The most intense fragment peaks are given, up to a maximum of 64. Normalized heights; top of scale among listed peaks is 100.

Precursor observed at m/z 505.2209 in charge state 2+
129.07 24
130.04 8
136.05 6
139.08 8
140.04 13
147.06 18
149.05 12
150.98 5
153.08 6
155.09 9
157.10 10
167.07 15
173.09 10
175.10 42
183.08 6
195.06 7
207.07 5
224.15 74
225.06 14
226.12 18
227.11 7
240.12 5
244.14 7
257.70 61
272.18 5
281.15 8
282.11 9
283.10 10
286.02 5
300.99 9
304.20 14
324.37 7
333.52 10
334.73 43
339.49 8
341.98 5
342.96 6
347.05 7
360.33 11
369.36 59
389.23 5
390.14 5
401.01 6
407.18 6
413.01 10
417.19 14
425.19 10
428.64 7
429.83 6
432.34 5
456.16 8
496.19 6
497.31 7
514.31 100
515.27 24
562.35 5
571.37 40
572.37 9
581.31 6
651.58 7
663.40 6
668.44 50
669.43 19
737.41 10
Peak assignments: 157.10 [y1-H2O]; 175.10 [y1]; 240.12 [b2-H2O]; 244.14 [y2-H3PO4]; 334.73 [b6²⁺]; 369.36 [b7-H3PO4²⁺]; 571.37 [b5]; 572.37 [b5 M+1]; 668.44 [b6]; 669.43 [b6 M+1]; 737.41 [b7-H3PO4]
Proposed sequence: KEEPSPS(ph)R (more likely than not); or KEEPS(ph)PSR (less likely)
From protein: Adenylyl cyclase-associated protein 2 (Cap2, Q9CYT6); Taxon: Mus musculus; Observed mass: 1008.427 Da

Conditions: The sample comes from Mus musculus. MS instrument: Orbitrap Fusion Lumos. Expect fragment mass errors of up to 0.5 m/z.